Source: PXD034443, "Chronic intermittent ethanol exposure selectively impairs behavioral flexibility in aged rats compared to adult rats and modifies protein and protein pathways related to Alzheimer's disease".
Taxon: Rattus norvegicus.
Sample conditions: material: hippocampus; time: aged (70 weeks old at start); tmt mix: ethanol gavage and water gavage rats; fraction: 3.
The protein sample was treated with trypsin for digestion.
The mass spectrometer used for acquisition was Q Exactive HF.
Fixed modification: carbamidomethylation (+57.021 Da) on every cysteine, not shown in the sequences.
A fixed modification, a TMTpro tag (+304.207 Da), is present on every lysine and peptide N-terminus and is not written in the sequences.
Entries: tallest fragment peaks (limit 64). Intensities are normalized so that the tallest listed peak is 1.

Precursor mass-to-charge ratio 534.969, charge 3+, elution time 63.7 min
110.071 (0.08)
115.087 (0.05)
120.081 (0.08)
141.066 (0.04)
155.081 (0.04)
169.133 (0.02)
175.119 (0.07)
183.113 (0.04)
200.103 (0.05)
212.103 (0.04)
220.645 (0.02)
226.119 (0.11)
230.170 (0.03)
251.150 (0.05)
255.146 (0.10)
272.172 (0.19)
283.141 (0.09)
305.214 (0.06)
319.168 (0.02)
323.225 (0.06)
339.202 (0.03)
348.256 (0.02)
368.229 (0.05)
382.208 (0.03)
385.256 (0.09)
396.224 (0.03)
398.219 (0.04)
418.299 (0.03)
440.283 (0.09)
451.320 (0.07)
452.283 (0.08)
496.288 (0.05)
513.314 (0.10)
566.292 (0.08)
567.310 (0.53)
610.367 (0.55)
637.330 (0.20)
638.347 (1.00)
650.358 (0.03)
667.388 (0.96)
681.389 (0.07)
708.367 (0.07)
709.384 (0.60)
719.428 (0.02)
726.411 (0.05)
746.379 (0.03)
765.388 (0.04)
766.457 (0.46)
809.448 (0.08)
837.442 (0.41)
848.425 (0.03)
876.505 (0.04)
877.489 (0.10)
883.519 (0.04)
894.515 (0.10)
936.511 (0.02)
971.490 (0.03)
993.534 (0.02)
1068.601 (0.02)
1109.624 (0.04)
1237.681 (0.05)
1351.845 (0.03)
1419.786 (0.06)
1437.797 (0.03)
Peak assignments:
175.119 → y1
272.172 → y2
385.256 → y3
513.314 → y4
610.367 → y5
667.388 → y6
766.457 → y7
894.515 → y8
452.283 → b1
567.310 → b2
638.347 → b3
709.384 → b4
837.442 → b5
936.511 → b6
993.534 → b7
255.146 → y2-NH3
368.229 → y3-NH3
496.288 → y4-NH3
650.358 → y6-NH3
877.489 → y8-NH3
681.389 → a4
809.448 → a5
155.081 → internal GP
200.103 → internal AQ
226.119 → internal PQ
283.141 → internal GPQ
339.202 → internal PQI
382.208 → internal QVGP
396.224 → internal GPQI
120.081 → imm(F)
305.214 → tag ion
Leading candidate: FDAAQVGPQIPR
Conf.: 0.99
Mods: only the fixed ones; Formula: C66[13C]7H116N18[15N]2O20; Theoretical neutral mass: 1601.8850 Da; Intensity explained: 79%; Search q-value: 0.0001; Protein: F-box/LRR-repeat protein 15 (Fbxl15, D4ABB4); Position in protein: 65-76; Species: Rattus norvegicus; Measured neutral mass: 1601.885 Da; Residues the ladder does not order: none